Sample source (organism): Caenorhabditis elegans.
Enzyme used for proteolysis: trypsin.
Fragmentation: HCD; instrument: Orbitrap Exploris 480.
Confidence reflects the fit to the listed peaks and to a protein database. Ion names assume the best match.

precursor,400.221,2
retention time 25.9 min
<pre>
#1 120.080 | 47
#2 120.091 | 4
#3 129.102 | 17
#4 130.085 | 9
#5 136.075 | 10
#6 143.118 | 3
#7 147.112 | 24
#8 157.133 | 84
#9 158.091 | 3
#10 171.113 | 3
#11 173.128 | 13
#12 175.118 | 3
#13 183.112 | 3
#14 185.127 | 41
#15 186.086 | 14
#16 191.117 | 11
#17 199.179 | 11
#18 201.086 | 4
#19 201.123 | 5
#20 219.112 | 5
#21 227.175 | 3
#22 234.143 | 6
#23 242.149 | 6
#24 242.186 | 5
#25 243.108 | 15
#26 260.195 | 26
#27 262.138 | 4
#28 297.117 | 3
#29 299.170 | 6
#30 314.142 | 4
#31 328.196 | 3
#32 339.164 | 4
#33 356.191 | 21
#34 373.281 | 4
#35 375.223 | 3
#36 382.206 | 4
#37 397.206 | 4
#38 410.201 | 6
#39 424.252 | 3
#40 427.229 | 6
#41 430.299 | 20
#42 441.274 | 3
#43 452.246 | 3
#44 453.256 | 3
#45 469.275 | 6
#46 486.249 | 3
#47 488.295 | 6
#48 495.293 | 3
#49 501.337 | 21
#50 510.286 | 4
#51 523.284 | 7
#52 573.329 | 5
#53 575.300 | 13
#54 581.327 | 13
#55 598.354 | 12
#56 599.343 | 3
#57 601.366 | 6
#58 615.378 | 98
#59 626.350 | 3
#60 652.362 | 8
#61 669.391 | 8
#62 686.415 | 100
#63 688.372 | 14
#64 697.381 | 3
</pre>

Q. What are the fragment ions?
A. Imm-F 120.080; y1-18 129.102; y1-17 130.085; Imm-Y 136.075; y1 147.112; a2 191.117; b2 219.112; y2 234.143; y3 397.206; y4 510.286; y5 581.327; y6 652.362

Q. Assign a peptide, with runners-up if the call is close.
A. FAALYSK (confidence 0.99)

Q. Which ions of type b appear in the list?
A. b2.

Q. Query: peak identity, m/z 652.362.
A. The peak at m/z 652.362 is y6: the last 6 residues (AALYSK), charge 1+.

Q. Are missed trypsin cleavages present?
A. None present.